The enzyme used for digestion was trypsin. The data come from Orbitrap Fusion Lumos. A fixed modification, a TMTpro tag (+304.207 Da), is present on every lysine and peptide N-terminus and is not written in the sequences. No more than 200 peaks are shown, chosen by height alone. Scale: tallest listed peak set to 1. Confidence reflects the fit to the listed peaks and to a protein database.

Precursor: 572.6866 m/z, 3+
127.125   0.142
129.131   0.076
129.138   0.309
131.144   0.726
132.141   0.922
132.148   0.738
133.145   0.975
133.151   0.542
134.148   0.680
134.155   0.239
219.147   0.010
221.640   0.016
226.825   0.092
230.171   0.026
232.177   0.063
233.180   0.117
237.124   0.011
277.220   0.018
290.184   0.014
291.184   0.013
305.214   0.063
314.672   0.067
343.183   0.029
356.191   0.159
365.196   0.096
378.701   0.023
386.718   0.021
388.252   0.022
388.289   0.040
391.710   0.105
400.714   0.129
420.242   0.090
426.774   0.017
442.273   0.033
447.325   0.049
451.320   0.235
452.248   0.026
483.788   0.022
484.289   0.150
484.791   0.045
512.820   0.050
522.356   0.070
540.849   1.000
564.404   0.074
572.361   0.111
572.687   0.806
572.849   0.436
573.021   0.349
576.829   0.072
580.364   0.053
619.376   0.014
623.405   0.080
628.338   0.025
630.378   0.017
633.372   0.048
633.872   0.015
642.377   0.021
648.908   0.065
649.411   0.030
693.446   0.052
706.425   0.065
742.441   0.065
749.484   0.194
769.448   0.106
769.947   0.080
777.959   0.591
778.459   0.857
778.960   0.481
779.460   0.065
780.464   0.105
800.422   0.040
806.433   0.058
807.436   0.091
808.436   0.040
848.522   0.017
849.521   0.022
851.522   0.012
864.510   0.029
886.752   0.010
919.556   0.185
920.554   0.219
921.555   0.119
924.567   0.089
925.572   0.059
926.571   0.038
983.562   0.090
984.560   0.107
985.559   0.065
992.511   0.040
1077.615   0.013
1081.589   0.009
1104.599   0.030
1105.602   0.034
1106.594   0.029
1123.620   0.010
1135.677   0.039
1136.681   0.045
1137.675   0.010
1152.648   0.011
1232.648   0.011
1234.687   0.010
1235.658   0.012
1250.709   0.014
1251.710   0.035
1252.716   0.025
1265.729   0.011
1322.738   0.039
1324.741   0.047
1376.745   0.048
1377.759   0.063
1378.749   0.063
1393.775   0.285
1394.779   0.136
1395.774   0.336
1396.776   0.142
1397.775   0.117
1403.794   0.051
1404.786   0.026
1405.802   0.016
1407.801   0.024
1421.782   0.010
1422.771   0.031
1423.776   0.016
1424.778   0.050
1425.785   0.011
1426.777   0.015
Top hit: DKDGQLK
Chance of being right: 0.90
Modified residues: only the fixed ones | Error: -1.1 ppm | Intensity explained: 47% | Cleavages seen: 5 of 6 | Order not fixed by the main ion series: G4-Q5
Assigned peaks: tag reporter = 127.125; tag reporter = 129.131; tag reporter = 129.138; tag reporter = 131.144; tag reporter = 132.141; tag reporter = 132.148; tag reporter = 133.145; tag reporter = 133.151; tag reporter = 134.148; tag reporter = 134.155; tag ion = 305.214; b1 = 420.242; b2^2+ = 426.774; y1 = 451.320; b3^2+ = 484.289; b3^2+ isotope = 484.791; y2 = 564.404; precursor^3+ = 572.687; precursor^3+ isotope = 573.021; b5^2+ = 576.829; b6^2+ = 633.372; b6^2+ isotope = 633.872; y6^2+ = 648.908; y6^2+ isotope = 649.411; y4 = 749.484; y5 = 864.510; b5 = 1152.648; b6 = 1265.729